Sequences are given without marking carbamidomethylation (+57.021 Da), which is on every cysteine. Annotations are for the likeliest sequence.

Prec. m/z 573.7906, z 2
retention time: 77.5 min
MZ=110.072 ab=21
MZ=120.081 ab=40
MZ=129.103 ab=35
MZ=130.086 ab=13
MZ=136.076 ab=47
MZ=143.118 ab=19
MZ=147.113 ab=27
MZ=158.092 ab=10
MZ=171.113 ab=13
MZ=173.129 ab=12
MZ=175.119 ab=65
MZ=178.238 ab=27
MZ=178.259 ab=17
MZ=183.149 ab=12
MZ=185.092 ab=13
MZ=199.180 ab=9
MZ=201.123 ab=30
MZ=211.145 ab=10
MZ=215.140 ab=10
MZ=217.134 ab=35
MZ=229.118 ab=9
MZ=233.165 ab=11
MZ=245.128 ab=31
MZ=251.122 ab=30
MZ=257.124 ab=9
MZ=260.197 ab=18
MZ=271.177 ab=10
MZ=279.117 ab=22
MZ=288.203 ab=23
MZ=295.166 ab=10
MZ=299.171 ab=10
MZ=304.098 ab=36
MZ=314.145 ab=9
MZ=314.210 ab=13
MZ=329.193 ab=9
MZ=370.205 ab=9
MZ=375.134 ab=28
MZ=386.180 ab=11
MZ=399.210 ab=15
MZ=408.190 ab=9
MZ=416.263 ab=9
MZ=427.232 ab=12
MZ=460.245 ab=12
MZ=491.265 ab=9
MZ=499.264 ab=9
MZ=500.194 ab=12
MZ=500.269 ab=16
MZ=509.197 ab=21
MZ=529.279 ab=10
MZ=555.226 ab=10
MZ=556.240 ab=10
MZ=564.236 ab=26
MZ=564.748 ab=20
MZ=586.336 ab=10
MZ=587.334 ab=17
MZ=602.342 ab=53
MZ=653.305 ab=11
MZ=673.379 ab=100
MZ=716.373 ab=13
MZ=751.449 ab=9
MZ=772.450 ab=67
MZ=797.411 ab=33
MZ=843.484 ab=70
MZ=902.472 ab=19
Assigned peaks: y1-NH3 (158.092) | y1 (175.119) | y2-NH3 (271.177) | y2 (288.203) | b3 (304.098) | b4 (375.134) | int. AWQ (386.180) | y3 (416.263) | int. AWQL (499.264) | y4 (602.342) | y5 (673.379) | y6 (772.450) | y7 (843.484)
Call: DGMAVAWQLR (99%)
Modifications: none
Monoisotopic mass: 1145.5652 Da
Backbone bonds with an ion: 7 of 9
Observed mass: 1145.567 Da
Residues the ladder does not order: D1-M3

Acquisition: Taxon: Moorella thermoacetica ATCC 39073. Conditions of this sample: strain: ATCC 39073. Enzyme: trypsin. Recorded with HCD fragmentation (instrument: Orbitrap Fusion Lumos).